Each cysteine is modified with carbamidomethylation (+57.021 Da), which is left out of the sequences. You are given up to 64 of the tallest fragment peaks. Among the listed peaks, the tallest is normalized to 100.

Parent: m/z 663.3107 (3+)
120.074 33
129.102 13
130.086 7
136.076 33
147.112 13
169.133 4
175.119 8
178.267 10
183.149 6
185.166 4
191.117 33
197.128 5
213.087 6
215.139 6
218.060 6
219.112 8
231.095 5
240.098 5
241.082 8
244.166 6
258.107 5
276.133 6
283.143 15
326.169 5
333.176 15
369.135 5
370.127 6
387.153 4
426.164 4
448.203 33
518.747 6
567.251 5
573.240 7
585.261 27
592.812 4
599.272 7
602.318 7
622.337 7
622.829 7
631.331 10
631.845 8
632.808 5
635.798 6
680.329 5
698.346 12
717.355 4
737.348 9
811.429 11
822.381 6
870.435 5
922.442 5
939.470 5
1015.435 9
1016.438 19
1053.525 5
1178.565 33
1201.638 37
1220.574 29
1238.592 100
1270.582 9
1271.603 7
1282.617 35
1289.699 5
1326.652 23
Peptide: AFQEEIGCNQLLHN[Deamidated]GEK
Assignment confidence: 99%
Bond coverage: 9 of 16; Protein: Peptidase M20 dimerisation domain-containing protein (g.19009, A0A1B6G8F7); Protein positions: 145-161; Stretches of unproven order: A1-F2, Q3-I6, G7-C8, N9-Q10, G15-E16
Annotation: y1 (147.11) | y3 (333.18) | y4 (448.20) | y5 (585.26) | y6 (698.35) | y7 (811.43) | y9 (1053.53) | y11 (1270.58) | y11^2 (635.80) | b2 (219.11) | y1-18 (129.10) | y1-17 (130.09) | y5-18 (567.25) | y6-18 (680.33) | a2 (191.12) | internal QEE (387.15)

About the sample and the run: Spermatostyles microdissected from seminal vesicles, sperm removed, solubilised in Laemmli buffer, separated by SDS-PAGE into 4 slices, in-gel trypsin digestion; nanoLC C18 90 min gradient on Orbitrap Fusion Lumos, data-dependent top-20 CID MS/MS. Conditions of this sample: organism: Cuerna striata; material: spermatostyles (pooled from several males); extract: SDS-PAGE gel slice, in-gel tryptic digest; fraction: gel slice 3. The sample was digested using trypsin. Tandem mass spectra were obtained on Orbitrap Fusion Lumos.